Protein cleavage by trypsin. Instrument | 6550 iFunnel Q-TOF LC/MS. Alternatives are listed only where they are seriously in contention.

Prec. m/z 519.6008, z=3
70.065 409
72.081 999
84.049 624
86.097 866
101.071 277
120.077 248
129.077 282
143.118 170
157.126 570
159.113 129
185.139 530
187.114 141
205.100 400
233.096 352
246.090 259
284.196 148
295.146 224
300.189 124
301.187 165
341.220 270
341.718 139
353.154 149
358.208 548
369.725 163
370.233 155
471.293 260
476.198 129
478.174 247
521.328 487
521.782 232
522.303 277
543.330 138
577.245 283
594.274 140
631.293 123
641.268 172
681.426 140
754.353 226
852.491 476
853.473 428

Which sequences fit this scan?
1. TMMNVQGGGPIIGPGK	0.99

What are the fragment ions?
y3 = 301.19, y4 = 358.21, y5 = 471.29, y7 = 681.43, y7^2 = 341.22, y8^2 = 369.73, y10 = 852.49, b2 = 233.10, b4 = 478.17, b5 = 577.25, a2 = 205.10, int. MN = 246.09, int. IIG = 284.20, int. MMNV = 476.20, Imm-P = 70.07, Imm-V = 72.08, Imm-L/I = 86.10, Imm-Q = 101.07

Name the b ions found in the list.
b2, b4 and b5.

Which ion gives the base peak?
m/z 72.081 is due to Imm-V, that is, the immonium ion of valine.

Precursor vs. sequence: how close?
The theoretical m/z is 519.6023, which gives an error of -2.9 ppm.